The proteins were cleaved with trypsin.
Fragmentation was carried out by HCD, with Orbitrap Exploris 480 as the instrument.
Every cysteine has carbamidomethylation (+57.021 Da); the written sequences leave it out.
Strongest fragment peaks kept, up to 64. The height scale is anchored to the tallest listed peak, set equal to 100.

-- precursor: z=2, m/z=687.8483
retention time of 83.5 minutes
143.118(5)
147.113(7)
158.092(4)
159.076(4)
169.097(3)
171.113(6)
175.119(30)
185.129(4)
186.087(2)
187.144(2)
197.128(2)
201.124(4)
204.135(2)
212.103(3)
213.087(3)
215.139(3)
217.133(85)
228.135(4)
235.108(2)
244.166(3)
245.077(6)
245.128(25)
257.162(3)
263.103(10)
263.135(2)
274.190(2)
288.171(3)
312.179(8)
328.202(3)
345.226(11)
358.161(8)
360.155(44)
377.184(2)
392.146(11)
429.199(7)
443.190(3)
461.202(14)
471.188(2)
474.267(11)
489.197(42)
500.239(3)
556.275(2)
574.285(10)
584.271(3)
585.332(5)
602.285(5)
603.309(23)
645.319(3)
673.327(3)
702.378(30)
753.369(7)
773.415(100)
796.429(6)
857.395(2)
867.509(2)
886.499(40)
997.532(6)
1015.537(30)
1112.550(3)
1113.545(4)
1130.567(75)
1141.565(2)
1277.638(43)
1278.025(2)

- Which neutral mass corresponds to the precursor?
  The value is 1373.682 Da, the product of (m/z − 1.00728) and 2.

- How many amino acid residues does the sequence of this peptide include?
  Number of residues: 12.

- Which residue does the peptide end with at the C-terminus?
  Residue: arginine (R).

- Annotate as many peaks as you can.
  m/z 175.119: y1 +R
m/z 274.190: y2 +V
m/z 345.226: y3 +A
m/z 474.267: y4 +E
m/z 603.309: y5 +E
m/z 702.378: y6 +V
m/z 773.415: y7 +A
m/z 886.499: y8 +I
m/z 1015.537: y9 +E
m/z 1130.567: y10 +D
m/z 1277.638: y11 +F
m/z 245.128: b2 +PF
m/z 360.155: b3 +D
m/z 489.197: b4 +E
m/z 602.285: b5 +I
m/z 158.092: y1-17
m/z 257.162: y2-17
m/z 997.532: y9-18
m/z 1112.550: y10-18
m/z 1113.545: y10-17
m/z 471.188: b4-18
m/z 584.271: b5-18
m/z 217.133: a2
m/z 461.202: a4
m/z 574.285: a5
m/z 143.118: internal-AV-28
m/z 171.113: internal-AV
m/z 185.129: internal-IA
m/z 235.108: internal-FD-28
m/z 245.077: internal-DE
m/z 263.103: internal-FD
m/z 358.161: internal-DEI
m/z 392.146: internal-FDE
m/z 429.199: internal-DEIA

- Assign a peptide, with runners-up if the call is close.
  PFDEIAVEEAVR [near certain]